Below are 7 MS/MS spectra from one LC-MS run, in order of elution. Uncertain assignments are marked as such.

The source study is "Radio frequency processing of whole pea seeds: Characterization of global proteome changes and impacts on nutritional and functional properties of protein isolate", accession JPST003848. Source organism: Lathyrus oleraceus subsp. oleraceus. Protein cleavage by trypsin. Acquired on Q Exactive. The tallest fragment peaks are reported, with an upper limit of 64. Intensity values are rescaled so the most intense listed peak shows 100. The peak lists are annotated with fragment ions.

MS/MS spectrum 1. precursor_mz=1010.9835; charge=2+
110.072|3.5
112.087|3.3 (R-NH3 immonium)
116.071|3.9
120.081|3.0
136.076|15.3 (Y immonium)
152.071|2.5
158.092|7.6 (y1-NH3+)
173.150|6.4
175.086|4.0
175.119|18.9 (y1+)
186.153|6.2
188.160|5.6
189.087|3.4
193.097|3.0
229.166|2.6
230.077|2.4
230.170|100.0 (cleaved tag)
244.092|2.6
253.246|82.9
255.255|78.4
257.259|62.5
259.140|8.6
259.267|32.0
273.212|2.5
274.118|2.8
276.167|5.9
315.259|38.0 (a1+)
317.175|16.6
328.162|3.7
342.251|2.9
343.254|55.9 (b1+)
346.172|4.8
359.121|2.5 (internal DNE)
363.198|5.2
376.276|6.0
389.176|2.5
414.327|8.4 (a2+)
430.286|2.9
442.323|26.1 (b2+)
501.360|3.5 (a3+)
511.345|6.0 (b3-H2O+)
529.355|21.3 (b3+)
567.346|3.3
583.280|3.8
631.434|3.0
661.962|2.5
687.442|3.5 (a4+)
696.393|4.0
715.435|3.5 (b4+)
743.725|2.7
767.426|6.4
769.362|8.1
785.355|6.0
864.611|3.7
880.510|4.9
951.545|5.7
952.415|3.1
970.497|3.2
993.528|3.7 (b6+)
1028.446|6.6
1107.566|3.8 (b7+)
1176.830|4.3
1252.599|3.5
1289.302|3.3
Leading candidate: [TMT6plex]-LVSWYDNEWGYSN[Deamidated]R selected as M+2 - fair, 65%; [TMT6plex]-LVSWYDNEWGYSNR selected as M+3 - speculative, 20%
A deamidated peptide is hard to tell from a heavier isotope of the unmodified one.
Protein match: Glyceraldehyde-3-phosphate dehydrogenase (KIW84_010293, A0A9D5BDK3); Residues: 391-404; Organism: Pisum sativum

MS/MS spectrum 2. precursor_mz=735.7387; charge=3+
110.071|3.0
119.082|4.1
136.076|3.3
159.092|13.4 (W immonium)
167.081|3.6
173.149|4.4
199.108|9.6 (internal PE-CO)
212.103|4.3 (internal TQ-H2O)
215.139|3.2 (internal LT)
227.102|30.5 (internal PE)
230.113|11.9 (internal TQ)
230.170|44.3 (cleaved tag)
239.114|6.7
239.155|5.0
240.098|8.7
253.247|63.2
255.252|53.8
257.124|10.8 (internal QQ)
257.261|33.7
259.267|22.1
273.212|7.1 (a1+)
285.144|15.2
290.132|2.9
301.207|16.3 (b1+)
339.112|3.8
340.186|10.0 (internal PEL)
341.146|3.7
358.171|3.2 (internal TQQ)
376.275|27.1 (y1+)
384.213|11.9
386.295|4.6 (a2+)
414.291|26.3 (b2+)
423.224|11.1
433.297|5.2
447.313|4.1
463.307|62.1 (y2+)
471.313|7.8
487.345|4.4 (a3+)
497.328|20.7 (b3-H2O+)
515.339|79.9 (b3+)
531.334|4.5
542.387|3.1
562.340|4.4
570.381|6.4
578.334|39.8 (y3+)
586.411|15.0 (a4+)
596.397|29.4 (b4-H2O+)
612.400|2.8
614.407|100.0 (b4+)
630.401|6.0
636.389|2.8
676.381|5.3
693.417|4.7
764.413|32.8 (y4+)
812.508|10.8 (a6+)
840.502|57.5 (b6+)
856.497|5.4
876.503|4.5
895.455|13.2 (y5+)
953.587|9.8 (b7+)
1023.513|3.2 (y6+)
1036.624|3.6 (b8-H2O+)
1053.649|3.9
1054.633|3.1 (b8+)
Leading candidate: [TMT6plex]-ALTVPELTQQMWDSK[TMT6plex] - firm, 99%
Calculated mass: 2204.1917 Da; Precursor error: +1.2 ppm; Explained intensity: 68%; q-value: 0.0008

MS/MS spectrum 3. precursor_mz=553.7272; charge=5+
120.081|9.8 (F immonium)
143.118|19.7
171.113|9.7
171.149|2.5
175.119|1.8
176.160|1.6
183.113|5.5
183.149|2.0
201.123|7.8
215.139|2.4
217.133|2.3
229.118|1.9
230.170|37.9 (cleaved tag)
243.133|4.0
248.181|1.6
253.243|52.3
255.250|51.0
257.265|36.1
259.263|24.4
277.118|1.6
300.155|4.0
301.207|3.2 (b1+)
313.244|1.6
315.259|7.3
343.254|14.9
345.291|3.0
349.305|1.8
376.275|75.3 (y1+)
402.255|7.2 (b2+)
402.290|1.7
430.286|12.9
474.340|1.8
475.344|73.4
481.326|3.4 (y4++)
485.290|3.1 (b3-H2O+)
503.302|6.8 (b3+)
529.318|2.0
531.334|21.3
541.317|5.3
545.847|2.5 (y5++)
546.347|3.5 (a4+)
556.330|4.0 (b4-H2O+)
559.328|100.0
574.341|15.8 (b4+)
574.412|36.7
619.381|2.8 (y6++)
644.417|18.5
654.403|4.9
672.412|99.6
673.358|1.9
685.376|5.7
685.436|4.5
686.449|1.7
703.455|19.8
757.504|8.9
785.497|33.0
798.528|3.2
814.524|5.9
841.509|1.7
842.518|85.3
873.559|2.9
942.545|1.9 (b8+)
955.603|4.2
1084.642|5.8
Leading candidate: [TMT6plex]-ATTAPLTGVIFEPFEEVK[TMT6plex]K[TMT6plex] - good, 90%
Calculated mass: 2763.6031 Da; Precursor error: -1.3 ppm; Explained intensity: 18%; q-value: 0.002

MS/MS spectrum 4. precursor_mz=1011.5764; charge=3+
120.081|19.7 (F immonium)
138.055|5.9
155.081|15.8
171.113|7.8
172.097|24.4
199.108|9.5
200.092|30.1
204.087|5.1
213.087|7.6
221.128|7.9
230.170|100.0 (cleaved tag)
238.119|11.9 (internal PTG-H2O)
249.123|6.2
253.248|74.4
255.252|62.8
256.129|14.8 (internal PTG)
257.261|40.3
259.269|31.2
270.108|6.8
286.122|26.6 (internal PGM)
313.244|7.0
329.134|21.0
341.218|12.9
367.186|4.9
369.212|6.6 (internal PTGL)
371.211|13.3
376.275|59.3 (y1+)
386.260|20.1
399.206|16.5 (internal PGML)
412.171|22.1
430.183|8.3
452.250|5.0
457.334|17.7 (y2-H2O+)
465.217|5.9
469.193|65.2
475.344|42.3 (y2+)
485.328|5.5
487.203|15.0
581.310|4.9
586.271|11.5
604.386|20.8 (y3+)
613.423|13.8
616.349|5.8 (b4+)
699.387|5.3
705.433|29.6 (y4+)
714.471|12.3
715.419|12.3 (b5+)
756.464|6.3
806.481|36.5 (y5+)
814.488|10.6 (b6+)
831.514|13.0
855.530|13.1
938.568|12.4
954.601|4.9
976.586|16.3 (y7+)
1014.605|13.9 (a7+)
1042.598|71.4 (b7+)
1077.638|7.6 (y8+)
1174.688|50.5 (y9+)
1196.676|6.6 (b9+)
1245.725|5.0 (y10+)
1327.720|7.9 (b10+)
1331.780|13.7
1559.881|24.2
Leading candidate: [TMT6plex]-VETGVVK[Succinyl]PGMLVTFAPTGLTTEVK[TMT6plex] - good, 90%
Calculated mass: 3031.6921 Da; Precursor error: +5.0 ppm; Explained intensity: 47%; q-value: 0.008

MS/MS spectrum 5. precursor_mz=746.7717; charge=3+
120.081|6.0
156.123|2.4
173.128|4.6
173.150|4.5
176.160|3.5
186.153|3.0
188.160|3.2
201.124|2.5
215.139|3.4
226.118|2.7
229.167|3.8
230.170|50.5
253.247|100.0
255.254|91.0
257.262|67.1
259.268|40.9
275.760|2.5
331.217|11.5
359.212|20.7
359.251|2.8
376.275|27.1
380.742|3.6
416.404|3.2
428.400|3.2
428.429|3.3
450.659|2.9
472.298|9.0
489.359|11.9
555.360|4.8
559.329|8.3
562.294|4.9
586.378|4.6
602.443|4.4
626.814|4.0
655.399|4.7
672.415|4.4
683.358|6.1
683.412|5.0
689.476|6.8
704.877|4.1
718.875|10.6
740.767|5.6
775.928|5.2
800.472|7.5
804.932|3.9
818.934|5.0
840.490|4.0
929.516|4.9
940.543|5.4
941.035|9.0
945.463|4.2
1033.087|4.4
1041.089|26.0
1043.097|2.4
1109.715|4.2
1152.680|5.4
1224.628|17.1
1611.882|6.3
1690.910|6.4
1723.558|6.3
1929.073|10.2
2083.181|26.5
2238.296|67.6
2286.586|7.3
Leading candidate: none found

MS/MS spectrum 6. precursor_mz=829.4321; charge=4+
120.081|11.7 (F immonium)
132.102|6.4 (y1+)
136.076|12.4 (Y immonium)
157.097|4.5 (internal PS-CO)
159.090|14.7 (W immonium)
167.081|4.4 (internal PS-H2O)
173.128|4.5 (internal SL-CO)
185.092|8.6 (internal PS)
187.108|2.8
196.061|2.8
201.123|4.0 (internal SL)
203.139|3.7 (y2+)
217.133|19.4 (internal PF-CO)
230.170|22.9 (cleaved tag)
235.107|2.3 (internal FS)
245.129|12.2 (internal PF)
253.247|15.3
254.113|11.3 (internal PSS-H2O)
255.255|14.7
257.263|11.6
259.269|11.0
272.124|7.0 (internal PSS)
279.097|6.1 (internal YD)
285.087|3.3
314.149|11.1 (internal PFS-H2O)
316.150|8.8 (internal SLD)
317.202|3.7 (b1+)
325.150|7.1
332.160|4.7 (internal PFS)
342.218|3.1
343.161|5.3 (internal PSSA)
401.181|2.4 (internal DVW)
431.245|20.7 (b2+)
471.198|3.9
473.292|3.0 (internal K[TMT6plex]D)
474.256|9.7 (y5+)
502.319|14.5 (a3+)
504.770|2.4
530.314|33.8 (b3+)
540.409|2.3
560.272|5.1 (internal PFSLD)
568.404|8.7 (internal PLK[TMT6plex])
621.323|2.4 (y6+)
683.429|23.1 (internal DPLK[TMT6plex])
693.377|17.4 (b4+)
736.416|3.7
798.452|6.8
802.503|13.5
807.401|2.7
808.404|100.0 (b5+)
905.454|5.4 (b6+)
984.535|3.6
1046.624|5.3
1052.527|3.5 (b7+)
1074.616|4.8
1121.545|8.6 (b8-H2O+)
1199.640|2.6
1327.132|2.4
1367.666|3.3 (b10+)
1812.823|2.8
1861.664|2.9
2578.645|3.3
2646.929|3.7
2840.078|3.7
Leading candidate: [TMT6plex]-SNVYDPFSLDVWDPLK[TMT6plex]DFPFPSSAL - firm, 99%
Calculated mass: 3313.6953 Da; Precursor error: +1.2 ppm; Explained intensity: 76%; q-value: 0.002; Protein match: Heat shock protein (KIW84_072960, Q8H1A6); Residues: 13-37; Organism: Pisum sativum

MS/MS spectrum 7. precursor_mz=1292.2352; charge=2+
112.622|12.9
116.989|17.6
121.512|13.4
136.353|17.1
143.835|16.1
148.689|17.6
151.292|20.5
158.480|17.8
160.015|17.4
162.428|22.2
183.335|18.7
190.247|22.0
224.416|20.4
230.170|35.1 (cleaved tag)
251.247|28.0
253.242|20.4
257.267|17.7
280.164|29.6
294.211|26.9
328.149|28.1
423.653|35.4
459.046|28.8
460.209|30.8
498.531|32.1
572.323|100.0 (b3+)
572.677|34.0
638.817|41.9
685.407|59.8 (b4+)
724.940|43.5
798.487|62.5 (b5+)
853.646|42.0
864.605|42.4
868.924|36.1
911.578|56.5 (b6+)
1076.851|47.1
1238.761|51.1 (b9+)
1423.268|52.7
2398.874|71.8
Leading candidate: [TMT6plex]-VQDLLLLDVTPLSLGLETAGGVM - tentative, 60%